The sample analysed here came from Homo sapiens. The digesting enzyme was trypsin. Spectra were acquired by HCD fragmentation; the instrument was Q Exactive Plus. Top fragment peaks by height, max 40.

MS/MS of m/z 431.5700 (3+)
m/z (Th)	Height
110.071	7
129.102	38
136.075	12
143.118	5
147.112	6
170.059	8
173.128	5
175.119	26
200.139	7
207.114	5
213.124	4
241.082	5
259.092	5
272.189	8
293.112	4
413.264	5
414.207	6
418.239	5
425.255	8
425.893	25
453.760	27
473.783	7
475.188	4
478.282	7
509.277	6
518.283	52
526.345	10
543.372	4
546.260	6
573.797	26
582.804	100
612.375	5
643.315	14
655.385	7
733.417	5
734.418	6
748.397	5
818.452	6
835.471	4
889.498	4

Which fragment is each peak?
{"175.119": "y1+ +R", "543.372": "y4+ +LVR", "272.189": "y4++", "835.471": "y6+ +YE", "418.239": "y6++", "453.760": "y7++ +A", "518.283": "y8++ +E", "582.804": "y9++ +E", "413.264": "y3-NH3+", "526.345": "y4-NH3+", "655.385": "y5-NH3+", "818.452": "y6-NH3+", "509.277": "y8-H2O++", "573.797": "y9-H2O++", "425.893": "p-NH3+++", "241.082": "internal EE-H2O", "259.092": "internal EE", "293.112": "internal YE", "136.075": "Imm-Y"}

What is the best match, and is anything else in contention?
KEEAYELVRR, probability 99%